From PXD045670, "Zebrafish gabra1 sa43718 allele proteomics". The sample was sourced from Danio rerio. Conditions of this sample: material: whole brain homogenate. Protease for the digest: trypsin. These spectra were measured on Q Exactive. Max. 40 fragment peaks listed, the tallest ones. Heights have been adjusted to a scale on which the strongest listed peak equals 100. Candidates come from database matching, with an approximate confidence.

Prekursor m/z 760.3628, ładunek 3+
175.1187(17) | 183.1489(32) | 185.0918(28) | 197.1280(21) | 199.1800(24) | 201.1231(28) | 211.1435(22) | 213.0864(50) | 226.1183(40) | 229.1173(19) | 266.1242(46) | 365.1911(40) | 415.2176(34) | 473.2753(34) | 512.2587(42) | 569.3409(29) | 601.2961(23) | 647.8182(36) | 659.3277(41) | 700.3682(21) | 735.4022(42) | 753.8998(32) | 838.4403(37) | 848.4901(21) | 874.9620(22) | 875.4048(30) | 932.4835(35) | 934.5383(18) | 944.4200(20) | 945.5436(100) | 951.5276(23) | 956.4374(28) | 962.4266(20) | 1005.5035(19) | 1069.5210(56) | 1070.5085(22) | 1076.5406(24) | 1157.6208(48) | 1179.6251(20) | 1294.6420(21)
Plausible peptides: {"GAHVFFTDSC(+57.02)PDPLFNEVVK": 0.99}
Monoisotopic mass: 2278.0729 Da | Precursor error: -2.8 ppm | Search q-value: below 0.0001 | Order taken from the database: G1-H3, T7-D8, P11-D12, F15-K20
Identified fragments: 735.40: y6; 848.49: y7; 945.54: y8; 473.28: y8 2+; 1157.62: y10; 266.12: b3; 365.19: b4; 512.26: b5; 659.33: b6; 875.40: b8; 962.43: b9; 944.42: b9-H2O; 601.30: internal-PLFNE; 700.37: internal-PLFNEV